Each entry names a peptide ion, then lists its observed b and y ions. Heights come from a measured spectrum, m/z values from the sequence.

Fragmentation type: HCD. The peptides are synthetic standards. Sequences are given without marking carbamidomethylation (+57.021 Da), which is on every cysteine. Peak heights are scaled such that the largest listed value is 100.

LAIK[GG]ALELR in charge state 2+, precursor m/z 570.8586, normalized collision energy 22
175.119[13] (y1)
185.128[15] (b2)
288.203[20] (y2)
298.213[10] (b3)
417.246[25] (y3)
422.256[15] (y6 2+)
478.798[100] (y7 2+)
514.317[28] (y8 2+)
530.330[20] (y4)
540.350[27] (b4)
601.367[48] (y5)
611.388[14] (b5)
724.472[17] (b6)
843.505[41] (y6)
853.514[18] (b7)
956.589[18] (y7)
966.598[14] (b8)

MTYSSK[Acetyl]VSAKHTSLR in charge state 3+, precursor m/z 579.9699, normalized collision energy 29
175.119[4] (y1)
233.095[14] (b2)
307.174[2] (y5 2+)
375.235[1] (y3)
450.257[4] (y8 2+)
476.283[2] (y4)
499.791[5] (y9 2+)
584.844[8] (y10 2+)
613.342[11] (y5)
628.359[29] (y11 2+)
671.875[66] (y12 2+)
741.437[4] (y6)
753.407[100] (y13 2+)
803.931[56] (y14 2+)
812.474[2] (y7)
899.506[16] (y8)
998.574[9] (y9)

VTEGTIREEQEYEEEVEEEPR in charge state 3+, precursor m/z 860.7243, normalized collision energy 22
201.123[15] (b2)
272.172[44] (y2)
379.688[3] (y6 2+)
401.214[27] (y3)
508.730[3] (y8 2+)
530.257[38] (y4)
572.286[8] (b10 2+)
573.251[4] (y9 2+)
636.807[40] (b11 2+)
654.783[13] (y10 2+)
659.299[99] (y5)
718.339[34] (b12 2+)
719.304[7] (y11 2+)
757.420[6] (b7)
758.368[54] (y6)
782.860[64] (b13 2+)
847.381[58] (b14 2+)
887.411[44] (y7)
911.903[100] (b15 2+)
961.437[41] (b16 2+)
990.427[11] (y15 2+)
1015.505[9] (b9)
1016.453[53] (y8)
1025.958[26] (b17 2+)
1046.969[9] (y16 2+)
1090.479[15] (b18 2+)
1097.493[4] (y17 2+)
1126.004[39] (y18 2+)
1143.564[11] (b10)
1145.496[40] (y9)
1155.001[21] (b19 2+)
1190.525[51] (y19 2+)
1241.049[16] (y20 2+)
1272.607[24] (b11)
1308.559[15] (y10)
1435.670[13] (b12)
1437.602[4] (y11)
1564.713[9] (b13)
1822.798[3] (b15)

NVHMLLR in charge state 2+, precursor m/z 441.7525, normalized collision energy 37
175.119[45] (y1)
214.119[1] (b2)
288.203[10] (y2)
335.197[49] (y5 2+)
351.178[8] (b3)
384.731[2] (y6 2+)
401.287[36] (y3)
482.218[2] (b4)
532.328[100] (y4)
669.386[61] (y5)
768.455[1] (y6)